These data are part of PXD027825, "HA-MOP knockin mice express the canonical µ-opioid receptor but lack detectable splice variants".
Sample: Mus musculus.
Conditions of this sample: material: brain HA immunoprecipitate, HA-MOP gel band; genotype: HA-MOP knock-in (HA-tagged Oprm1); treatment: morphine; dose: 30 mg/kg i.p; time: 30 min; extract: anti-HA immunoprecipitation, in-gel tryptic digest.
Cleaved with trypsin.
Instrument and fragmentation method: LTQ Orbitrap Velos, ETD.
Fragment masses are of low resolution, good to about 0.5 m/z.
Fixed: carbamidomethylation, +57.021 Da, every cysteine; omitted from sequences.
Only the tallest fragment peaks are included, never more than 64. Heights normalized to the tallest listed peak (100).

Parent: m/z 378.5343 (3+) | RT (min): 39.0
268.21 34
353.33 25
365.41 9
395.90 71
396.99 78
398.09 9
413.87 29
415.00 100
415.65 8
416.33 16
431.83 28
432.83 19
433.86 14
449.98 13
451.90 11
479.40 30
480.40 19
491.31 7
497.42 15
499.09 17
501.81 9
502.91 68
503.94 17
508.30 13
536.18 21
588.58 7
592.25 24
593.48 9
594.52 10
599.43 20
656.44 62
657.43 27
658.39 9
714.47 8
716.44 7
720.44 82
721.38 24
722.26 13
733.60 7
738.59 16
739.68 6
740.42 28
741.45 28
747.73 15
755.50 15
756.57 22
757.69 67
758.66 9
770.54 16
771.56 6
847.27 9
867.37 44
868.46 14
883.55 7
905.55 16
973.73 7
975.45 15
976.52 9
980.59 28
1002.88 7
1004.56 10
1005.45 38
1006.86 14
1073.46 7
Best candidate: HLPNLQM[Oxidation]HK, 0.99
Modifications: oxidation on M7
Theoretical neutral mass: 1132.5811 Da
Precursor error: -0.1 ppm
Matched intensity: 35%
Cleavages seen: 6 of 8
Interpreted peaks:
- 268.21: z2 or c2
- 365.41: c3
- 415.00: z3
- 479.40: c4
- 502.91: c8^2+
- 592.25: c5
- 656.44: z5
- 720.44: c6
- 770.54: z6
- 867.37: z7 or c7
- 980.59: z8
- 1004.56: c8